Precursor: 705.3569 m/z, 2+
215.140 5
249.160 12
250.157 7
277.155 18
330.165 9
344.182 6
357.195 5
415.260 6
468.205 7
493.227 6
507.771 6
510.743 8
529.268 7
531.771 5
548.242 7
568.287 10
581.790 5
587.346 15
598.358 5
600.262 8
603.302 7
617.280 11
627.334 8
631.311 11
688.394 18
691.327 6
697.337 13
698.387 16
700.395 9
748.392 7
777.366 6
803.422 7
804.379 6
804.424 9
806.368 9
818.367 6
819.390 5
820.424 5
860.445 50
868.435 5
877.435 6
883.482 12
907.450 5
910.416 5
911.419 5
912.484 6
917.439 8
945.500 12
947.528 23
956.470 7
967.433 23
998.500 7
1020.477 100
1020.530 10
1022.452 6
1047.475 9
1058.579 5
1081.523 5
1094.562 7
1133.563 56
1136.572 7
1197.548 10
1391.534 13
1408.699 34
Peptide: YLIC[Carbamidomethyl]GDTLGELR
Chance of being right: 0.99
Mass error: -2.0 ppm
Intensity explained: 39%
From protein: EF-hand domain-containing protein (EDS130_LOCUS16534, A0A814J537)
Residues: 816-827
Observed mass: 1408.699 Da
Residues the ladder does not order: Y1-L2, L8-R12
Identified fragments:
249.16  a2
277.16  b2
330.17  int. DTL
510.74  y9^2
587.35  y5
688.39  y6
803.42  y7
860.45  y8
1020.48  y9
1133.56  y10

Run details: The sample under study is from Adineta vaga. Recorded for this sample: material: whole animal soluble protein extract. Protease used: trypsin. Data were collected on timsTOF Pro.